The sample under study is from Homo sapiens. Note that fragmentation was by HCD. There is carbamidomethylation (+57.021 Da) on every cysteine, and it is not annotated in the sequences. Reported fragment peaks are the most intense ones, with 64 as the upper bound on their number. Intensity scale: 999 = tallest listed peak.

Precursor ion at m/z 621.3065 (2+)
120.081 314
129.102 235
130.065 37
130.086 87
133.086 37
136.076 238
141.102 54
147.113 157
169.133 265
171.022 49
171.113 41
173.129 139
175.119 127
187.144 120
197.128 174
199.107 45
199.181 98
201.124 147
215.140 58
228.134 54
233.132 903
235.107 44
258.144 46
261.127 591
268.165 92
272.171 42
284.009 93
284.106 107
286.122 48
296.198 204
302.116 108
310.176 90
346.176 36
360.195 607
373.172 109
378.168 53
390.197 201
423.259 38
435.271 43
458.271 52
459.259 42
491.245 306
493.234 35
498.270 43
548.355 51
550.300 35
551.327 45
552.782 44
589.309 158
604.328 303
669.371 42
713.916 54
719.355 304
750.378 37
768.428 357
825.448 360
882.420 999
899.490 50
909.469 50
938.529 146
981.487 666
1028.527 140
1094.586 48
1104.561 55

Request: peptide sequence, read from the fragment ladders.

The precursor m/z of 621.3065 at charge 2+ translates to a neutral mass of 1240.598 Da.

Take water plus a proton (19.018) as the start and read the y series from the C-terminus:
y1 147.113: +128.095 = K
y3 390.197: +243.084 = a gap consistent with D + Q, or E + N, or G + W
y4 491.245: +101.048 = T
y5 604.328: +113.083 = L/I
y6 719.355: +115.027 = D
y7 882.420: +163.065 = Y
y8 981.487: +99.067 = V
MH+ - last y ion: 260.12 = a gap consistent with L/I + M(+15.99), or P + Y

Reading the b ions from the N-terminus, with a proton (1.007) as the start:
b2 261.127: +260.120 = a gap consistent with L/I + M(+15.99), or P + Y
b3 360.195: +99.068 = V

Sequence with mass gaps: {260.120}VYDLT{243.084}K. Any L could be I.

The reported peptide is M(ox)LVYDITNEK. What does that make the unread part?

Gap 260.120 -> M(ox)L (260.119)
Gap 243.084 -> NE (243.086)
Total: 1240.601 Da calculated, 1240.598 Da from the precursor.

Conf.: 99%
Fragment assignments:
- y(7), 882.420
- a(2), 233.132
- y(8), 981.487
- b(3), 360.195
- b(2), 261.127
- y(4), 491.245
- y(6), 719.355
- y(5), 604.328
- imm(Y), 136.076
- y(1)-H2O, 129.102
- b(3)-CH4SO, 296.198
- y(3), 390.197
- b(2)-CH4SO, 197.128
- precursor-CH4SO++, 589.309
- y(1), 147.113
- int IT-CO, 187.144
- y(3)-NH3, 373.172
- y(1)-NH3, 130.086
- int IT, 215.140
- int VYD, 378.168
- y(2)-H2O, 258.144
- b(4)-CH4SO, 459.259